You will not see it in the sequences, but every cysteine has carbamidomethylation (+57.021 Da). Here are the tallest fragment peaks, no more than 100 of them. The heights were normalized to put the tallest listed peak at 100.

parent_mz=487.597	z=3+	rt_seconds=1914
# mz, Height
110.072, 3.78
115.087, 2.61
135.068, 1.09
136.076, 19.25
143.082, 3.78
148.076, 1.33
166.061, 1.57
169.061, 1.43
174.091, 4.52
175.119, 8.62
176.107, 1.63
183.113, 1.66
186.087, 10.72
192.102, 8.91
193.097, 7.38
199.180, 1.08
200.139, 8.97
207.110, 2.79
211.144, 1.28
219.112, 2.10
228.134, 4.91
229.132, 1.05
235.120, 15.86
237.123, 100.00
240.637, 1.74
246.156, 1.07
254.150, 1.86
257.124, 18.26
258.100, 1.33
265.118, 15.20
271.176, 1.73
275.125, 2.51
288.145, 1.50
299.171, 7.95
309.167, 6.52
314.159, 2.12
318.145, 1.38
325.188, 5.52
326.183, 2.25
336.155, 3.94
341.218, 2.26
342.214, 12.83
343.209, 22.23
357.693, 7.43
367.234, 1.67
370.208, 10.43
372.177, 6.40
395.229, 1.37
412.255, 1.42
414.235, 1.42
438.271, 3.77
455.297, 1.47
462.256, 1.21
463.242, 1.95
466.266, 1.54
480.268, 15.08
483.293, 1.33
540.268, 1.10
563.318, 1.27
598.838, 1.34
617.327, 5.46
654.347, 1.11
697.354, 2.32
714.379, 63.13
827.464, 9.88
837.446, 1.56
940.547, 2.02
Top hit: TYAANILPHHPAR
ID confidence: 99%
Alternative assignments: none
Monoisotopic mass: 1459.7684 Da
Matched intensity: 85%
Bond coverage: 10 of 12
From protein: Acid-sensing ion channel 1 (ASIC1, P78348)
Position in protein: 508-520
Protein's organism: Homo sapiens
Observed mass: 1459.769 Da
Peaks accounted for:
mz,ion
175.119,y1
246.156,y2
343.209,y3
480.268,y4
240.637,y4(2+)
617.327,y5
309.167,y5(2+)
714.379,y6
357.693,y6(2+)
827.464,y7
414.235,y7(2+)
940.547,y8
563.318,y10(2+)
598.838,y11(2+)
265.118,b2
336.155,b3
229.132,y2-17
326.183,y3-17
462.256,y4-18
463.242,y4-17
697.354,y6-17
318.145,b3-18
237.123,a2
115.087,internal AA-28
143.082,internal AA
186.087,internal AN
200.139,internal NI-28
211.144,internal LP
228.134,internal NI
235.120,internal PH
257.124,internal AAN
275.125,internal HH
299.171,internal ANI
341.218,internal NIL
370.208,internal AANI
372.177,internal PHH
412.255,internal ANIL
438.271,internal NILP
540.268,internal PHHPA
110.072,imm H
136.076,imm Y

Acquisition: Sample source (organism): Homo sapiens. The peptide ions were fragmented by HCD.